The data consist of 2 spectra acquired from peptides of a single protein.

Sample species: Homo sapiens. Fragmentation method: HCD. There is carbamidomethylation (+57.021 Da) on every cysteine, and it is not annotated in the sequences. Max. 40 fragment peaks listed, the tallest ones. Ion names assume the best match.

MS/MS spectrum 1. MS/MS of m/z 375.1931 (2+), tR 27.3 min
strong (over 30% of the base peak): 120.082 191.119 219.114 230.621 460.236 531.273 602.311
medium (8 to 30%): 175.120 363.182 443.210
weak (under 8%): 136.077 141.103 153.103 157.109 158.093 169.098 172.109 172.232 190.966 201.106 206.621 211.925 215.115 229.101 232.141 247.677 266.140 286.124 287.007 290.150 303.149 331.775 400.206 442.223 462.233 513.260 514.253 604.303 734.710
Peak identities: 175.120 y1 | 232.141 y2 | 363.182 y3 | 460.236 y4 | 230.621 y4++ | 531.273 y5 | 266.140 y5++ | 602.311 y6 | 219.114 b2 | 290.150 b3 | 157.109 y1-H2O | 158.093 y1-NH3 | 215.115 y2-NH3 | 442.223 y4-H2O | 443.210 y4-NH3 | 201.106 b2-H2O | 191.119 a2 | 141.103 internal AP-CO | 169.098 internal AP | 229.101 internal PM | 286.124 internal PMG | 120.082 Imm-F
Likeliest peptide: FAAPMGR, 0.99

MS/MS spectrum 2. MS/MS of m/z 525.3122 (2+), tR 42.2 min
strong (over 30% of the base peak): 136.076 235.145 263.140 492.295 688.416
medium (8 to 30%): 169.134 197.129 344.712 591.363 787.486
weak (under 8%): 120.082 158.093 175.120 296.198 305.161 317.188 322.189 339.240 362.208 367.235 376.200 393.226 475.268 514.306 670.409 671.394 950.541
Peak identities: 175.120 y1 | 322.189 y2 | 393.226 y3 | 492.295 y4 | 591.363 y5 | 688.416 y6 | 344.712 y6++ | 787.486 y7 | 950.541 y8 | 263.140 b2 | 362.208 b3 | 158.093 y1-NH3 | 305.161 y2-NH3 | 376.200 y3-NH3 | 475.268 y4-NH3 | 671.394 y6-NH3 | 235.145 a2 | 169.134 internal VP-CO | 197.129 internal VP | 296.198 internal VPV | 367.235 internal PVVA | 514.306 internal PVVAF | 120.082 Imm-F | 136.076 Imm-Y
Likeliest peptide: VYVPVVAFR, 0.99

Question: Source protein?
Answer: Sphingosine kinase 1 (SPHK1, Q9NYA1).

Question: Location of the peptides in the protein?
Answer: FAAPMGR (273-279), VYVPVVAFR (320-328).

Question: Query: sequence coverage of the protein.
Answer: The covered part amounts to 16 of 384 residues (4%).